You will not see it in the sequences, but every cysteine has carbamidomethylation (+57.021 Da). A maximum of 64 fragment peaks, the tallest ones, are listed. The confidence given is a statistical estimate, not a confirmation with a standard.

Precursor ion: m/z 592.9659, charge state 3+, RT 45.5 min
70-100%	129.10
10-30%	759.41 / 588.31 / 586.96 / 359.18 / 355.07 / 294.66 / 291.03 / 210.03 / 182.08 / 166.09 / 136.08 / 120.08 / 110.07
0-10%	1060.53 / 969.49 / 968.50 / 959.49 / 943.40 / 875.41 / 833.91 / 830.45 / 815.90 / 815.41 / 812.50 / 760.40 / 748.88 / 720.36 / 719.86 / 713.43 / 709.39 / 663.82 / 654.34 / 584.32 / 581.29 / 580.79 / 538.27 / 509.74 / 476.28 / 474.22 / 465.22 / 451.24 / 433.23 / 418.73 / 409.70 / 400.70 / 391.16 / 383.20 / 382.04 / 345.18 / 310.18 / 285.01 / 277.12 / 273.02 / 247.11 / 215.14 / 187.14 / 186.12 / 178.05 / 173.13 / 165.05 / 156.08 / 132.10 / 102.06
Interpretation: RFFHETEAPRPKDF, 0.99
Mods: none; Chemical formula: C82H117N23O22; Calculated monoisotopic mass: 1775.8744 Da; Intensity explained: 34%; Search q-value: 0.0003; Protein's organism: Homo sapiens; Neutral mass: 1775.876 Da; Order not shown by the fragments: R1-F3, P9-K12
Fragment assignments: 166.09 [y1], 759.41 [y6], 830.45 [y7], 959.49 [y8], 1060.53 [y9], 663.82 [y11^2+], 451.24 [b3], 588.31 [b4], 294.66 [b4^2+], 359.18 [b5^2+], 409.70 [b6^2+], 474.22 [b7^2+], 509.74 [b8^2+], 748.88 [b12^2+], 433.23 [b3-H2O], 400.70 [b6-H2O^2+], 465.22 [b7-H2O^2+], 586.96 [parent-H2O^3+], 102.06 [imm E], 110.07 [imm H], 120.08 [imm F]

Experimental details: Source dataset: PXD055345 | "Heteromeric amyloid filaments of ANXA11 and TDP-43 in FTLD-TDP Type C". Sample from Homo sapiens. Sample conditions: material: prefrontal cortex, sarkosyl-insoluble filament extract; clinical group: FTLD-TDP type C; extract: sarkosyl-insoluble, chymotrypsin digest; fraction: 3. Digestion of the proteins employed chymotrypsin. MS/MS on Q Exactive Plus, fragmentation by HCD.